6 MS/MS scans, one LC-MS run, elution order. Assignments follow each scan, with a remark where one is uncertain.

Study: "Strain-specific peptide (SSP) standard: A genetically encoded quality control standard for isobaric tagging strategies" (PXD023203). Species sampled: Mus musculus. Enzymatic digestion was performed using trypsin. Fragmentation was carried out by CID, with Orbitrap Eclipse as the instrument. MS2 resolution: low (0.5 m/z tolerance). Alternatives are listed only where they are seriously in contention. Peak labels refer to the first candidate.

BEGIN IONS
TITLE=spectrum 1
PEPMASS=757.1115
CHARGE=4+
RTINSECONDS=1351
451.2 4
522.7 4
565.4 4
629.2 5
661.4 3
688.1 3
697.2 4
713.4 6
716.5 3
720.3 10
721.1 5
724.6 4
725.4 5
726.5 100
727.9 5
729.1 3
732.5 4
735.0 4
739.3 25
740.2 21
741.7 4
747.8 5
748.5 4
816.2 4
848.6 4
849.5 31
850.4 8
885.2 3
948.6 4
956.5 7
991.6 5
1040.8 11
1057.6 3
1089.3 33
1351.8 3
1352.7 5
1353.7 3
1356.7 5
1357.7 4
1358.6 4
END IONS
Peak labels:
451.2: y1 +K[TMTpro]
956.5: y15++
1040.8: y17++ +PA
1089.3: y18++ +P
726.5: y18+++
720.3: b4
849.5: b5 +E
991.6: b17++
727.9: b12-H2O++
850.4: b5 13C
Assignment: [TMTpro]-SEQAEPPAAADTHEAGDQNEAEK[TMTpro] with a sodium ion in place of a proton (+21.982 Da) (unlocalised)
Probability: 40%
Could also be: none in contention

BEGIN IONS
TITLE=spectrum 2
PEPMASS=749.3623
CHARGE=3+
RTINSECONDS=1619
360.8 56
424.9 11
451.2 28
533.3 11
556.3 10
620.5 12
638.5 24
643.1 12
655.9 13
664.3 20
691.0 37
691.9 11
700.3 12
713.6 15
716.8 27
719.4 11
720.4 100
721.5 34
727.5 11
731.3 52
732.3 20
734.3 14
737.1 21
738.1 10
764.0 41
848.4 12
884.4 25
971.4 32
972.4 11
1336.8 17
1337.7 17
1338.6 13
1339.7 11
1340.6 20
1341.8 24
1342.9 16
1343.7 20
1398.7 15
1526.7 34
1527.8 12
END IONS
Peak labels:
451.2: y1 +K[TMTpro]
720.4: y4 +PGD
360.8: y4++
848.4: y5 +Q
424.9: y5++
638.5: y10++
884.4: b5
971.4: b6 +S
664.3: b10++
1398.7: b11 +A
1526.7: b12 +Q
764.0: b12++
691.0: b11-H2O++
721.5: y4 13C
972.4: b6 13C
1527.8: b12 13C
Assignment: [TMTpro]-EDGDYSPN[Deamidated]GSAQPGDK[TMTpro]
Probability: 80%
Could also be: none in contention

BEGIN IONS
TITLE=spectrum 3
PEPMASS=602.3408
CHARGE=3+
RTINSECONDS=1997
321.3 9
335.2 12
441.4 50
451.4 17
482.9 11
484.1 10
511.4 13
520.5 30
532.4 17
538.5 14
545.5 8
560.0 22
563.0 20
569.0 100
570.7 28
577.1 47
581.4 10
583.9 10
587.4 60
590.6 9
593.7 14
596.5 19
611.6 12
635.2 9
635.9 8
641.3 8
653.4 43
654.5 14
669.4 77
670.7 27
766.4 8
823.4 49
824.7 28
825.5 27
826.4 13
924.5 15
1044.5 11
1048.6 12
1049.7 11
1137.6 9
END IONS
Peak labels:
451.4: y1 +K[TMTpro]
538.5: y2 +S
653.4: y3 +S[Formyl]
823.4: y5 +GI
924.5: y6 +T
569.0: y8++ +PD
532.4: b2 +[TMTpro]-QV
669.4: b3 +H
335.2: b3++
441.4: b5++ +PD
577.1: b8++ +TGI
560.0: y8-H2O++
482.9: b6-H2O++
641.3: a3
511.4: b7-H2O++ or y7-H2O++
520.5: y7++ or b7++
766.4: b4 or y4
596.5: precursor-H2O+++
654.5: y3 13C
Assignment: [TMTpro]-QVHPDTGIS[Formyl]SK[TMTpro]
Probability: 85%
Could also be: none in contention

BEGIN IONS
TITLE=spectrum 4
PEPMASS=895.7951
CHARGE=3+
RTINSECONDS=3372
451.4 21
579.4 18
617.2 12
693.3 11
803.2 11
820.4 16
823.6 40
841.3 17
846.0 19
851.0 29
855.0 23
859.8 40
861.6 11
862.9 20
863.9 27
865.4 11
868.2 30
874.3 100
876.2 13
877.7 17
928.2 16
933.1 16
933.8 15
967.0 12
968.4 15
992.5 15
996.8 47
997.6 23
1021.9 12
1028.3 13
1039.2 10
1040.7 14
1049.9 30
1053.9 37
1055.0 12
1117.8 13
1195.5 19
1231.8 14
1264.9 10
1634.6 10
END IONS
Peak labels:
451.4: y1 +K[TMTpro]
579.4: y2 +Q
820.4: y4 +QL
1264.9: y8
823.6: y11++ +RPQ
992.5: y14++ +EHA
1049.9: y15++ +D
933.8: b16++
1053.9: b18++ +QL
859.8: b15-H2O++
1040.7: y15-H2O++ or b9
Assignment: QTMQVDEHARPQTTLEQLQK[TMTpro]
Probability: 55%
Could also be: none in contention

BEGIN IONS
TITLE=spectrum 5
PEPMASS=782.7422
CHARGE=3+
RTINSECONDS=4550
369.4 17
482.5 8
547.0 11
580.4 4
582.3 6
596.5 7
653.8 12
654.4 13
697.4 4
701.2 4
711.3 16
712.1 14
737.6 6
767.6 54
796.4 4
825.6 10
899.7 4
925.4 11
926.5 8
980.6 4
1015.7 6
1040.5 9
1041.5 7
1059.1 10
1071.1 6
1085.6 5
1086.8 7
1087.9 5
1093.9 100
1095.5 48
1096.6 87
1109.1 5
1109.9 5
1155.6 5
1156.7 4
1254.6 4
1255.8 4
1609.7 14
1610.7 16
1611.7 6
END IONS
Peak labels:
697.4: y5
796.4: y6 +V
925.4: y7 +E
1040.5: y8 +D
1155.6: y9 +D
1254.6: y10 +V
1609.7: y13 +PEE
737.6: b1 +[TMTpro]-K[TMTpro]
369.4: b1++
482.5: b3++ +PE
547.0: b4++ +E
596.5: b5++ +V
653.8: b6++ +D
711.3: b7++ +D
825.6: b9++ +EV
980.6: b11++ +FY
1086.8: b13++ +S[Formyl]P
926.5: y7 13C
1041.5: y8 13C
1156.7: y9 13C
1255.8: y10 13C
1610.7: y13 13C
Assignment: [TMTpro]-K[TMTpro]PEEVDDEVFYS[Formyl]PR
Probability: 85%
Could also be: none in contention

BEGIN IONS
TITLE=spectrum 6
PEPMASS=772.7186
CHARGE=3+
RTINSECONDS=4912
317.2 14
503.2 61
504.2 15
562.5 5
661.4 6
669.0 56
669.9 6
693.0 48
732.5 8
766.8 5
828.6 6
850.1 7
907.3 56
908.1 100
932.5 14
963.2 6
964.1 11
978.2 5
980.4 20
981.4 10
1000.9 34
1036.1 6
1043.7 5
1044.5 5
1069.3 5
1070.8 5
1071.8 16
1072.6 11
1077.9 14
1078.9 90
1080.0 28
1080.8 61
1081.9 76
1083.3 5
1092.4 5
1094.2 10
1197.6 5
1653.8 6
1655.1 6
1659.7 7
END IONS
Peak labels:
317.2: y3 +AAR
503.2: y5 +GE
980.4: y9
693.0: y13++
828.6: y16++ +AAE
963.2: y19++ +LGV
562.5: b3 +[TMTpro]-SLG
661.4: b4 +V
732.5: b5 +A
932.5: b7 +AE
669.0: b11++
850.1: b14++ +QYA
907.3: b15++ +D
1000.9: b17++ +GE
1036.1: b18++ +A
1071.8: b19++ +A
766.8: precursor-H2O+++
504.2: y5 13C
981.4: y9 13C
Assignment: [TMTpro]-SLGVAAEGLPDQYADGEAAR, carrying a sodium ion in place of a proton (+21.982 Da) at an undetermined site
Probability: 40%
Could also be: none in contention